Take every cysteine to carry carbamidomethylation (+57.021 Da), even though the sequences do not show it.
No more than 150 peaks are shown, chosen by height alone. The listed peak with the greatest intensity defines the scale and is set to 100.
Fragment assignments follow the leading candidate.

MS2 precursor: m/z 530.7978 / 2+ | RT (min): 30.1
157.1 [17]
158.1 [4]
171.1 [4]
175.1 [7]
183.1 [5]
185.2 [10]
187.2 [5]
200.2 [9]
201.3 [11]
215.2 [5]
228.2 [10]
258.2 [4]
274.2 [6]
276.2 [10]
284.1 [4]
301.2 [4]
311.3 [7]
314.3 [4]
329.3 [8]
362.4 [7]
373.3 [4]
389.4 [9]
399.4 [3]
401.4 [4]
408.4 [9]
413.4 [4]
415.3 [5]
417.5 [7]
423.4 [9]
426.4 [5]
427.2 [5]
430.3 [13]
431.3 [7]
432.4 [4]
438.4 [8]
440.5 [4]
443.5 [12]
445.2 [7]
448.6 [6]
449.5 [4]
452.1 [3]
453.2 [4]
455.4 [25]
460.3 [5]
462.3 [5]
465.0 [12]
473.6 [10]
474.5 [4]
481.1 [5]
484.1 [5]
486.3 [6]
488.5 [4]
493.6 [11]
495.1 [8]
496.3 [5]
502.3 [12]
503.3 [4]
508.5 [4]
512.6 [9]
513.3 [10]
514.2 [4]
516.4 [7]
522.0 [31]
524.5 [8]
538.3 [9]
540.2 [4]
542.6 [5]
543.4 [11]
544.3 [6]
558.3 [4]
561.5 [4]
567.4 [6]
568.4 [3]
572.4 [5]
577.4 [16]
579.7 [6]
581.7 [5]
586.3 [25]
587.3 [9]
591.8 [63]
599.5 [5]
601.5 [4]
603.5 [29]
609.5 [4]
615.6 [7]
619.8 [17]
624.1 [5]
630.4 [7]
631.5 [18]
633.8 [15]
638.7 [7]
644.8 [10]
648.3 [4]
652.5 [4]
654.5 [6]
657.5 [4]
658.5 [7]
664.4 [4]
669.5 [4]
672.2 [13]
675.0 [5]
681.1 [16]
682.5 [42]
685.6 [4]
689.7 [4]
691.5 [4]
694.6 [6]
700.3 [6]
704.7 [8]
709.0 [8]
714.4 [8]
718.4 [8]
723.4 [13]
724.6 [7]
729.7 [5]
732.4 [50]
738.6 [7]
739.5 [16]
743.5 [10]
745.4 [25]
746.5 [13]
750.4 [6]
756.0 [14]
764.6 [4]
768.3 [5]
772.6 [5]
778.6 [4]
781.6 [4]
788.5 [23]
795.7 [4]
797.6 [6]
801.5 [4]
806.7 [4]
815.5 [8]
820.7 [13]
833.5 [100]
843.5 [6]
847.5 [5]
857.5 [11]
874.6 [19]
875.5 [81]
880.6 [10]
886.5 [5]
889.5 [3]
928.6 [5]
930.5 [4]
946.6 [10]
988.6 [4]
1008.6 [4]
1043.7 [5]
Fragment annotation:
276.2  y_2
389.4  y_3
502.3  y_4
603.5  y_5
732.4  y_6
833.5  y_7
946.6  y_8
228.2  b_3
329.3  b_4
672.2  b_7
586.3  y_5-NH3
714.4  y_6-H2O
815.5  y_7-H2O
928.6  y_8-H2O
311.3  b_4-H2O
200.2  a_3
301.2  a_4
522.0  precursor-H2O 2+
503.3  y_4 iso1
587.3  y_5-NH3 iso1
Rank 1: GGLTETLIEK, 99%
Modifications: none
Elemental formula: C46H81N11O17
Intensity explained: 25%
Backbone bonds with an ion: 7 of 9
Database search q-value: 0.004

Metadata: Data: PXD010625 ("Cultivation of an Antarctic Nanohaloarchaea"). Conditions of this sample: run type: fraction series; organism: Candidatus Nanohaloarchaeum antarcticus with Halorubrum lacusprofundi (enrichment co-culture); material: cells (whole cell protein extract); extract: SDS-PAGE gel slice, in-gel trypsin digest; fraction: gel slice 95-175 kDa. The proteins underwent trypsin digestion. Instrument: Orbitrap Fusion Lumos. Fragment tolerance: 0.5 m/z.